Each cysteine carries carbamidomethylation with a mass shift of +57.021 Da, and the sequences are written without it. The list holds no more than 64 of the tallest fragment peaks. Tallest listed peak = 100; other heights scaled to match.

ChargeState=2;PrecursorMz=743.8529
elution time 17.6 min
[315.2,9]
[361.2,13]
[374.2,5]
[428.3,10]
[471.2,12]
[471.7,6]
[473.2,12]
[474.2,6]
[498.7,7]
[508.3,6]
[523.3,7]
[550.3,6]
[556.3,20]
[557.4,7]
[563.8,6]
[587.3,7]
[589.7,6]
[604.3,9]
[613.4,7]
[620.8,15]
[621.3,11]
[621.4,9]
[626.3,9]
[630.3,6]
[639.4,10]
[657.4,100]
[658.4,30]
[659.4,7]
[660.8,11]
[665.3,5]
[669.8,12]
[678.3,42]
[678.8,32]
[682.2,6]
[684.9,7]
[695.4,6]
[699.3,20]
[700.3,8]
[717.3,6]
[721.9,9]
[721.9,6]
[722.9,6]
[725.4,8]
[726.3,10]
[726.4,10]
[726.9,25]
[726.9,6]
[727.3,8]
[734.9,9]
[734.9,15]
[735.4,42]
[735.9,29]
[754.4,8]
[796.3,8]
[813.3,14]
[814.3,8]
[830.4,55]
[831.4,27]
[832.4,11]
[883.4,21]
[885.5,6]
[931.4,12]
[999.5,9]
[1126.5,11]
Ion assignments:
361.2	y3
604.3	y5
830.4	y7
931.4	y8
556.3	b5
657.4	b6
754.4	b7
883.4	b8
1126.5	b10
563.8	b10^2
620.8	b11^2
678.3	b12^2
471.2	y4-H2O
587.3	y5-NH3
813.3	y7-NH3
639.4	b6-H2O
726.4	a7
734.9	precursor-H2O^2
557.4	b5+i
658.4	b6+i
814.3	y7-NH3+i
831.4	y7+i
Rank 1: KQGIETPEDQNDL
How sure: 0.99
Modifications: none | Chemical formula: C61H99N17O26 | Calculated monoisotopic mass: 1485.6947 Da | Matched intensity: 51% | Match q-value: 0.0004 | Neutral mass: 1485.691 Da | Order not shown by the fragments: K1-E5, D9-Q10

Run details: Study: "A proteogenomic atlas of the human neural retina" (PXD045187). This sample is of Homo sapiens origin. Sample conditions: material: neural retina; clinical group: healthy (no visual impairment). The protein sample was treated with chymotrypsin for digestion. Instrument for these spectra: timsTOF Pro 2. Fragment masses are of low resolution, good to about 0.5 m/z.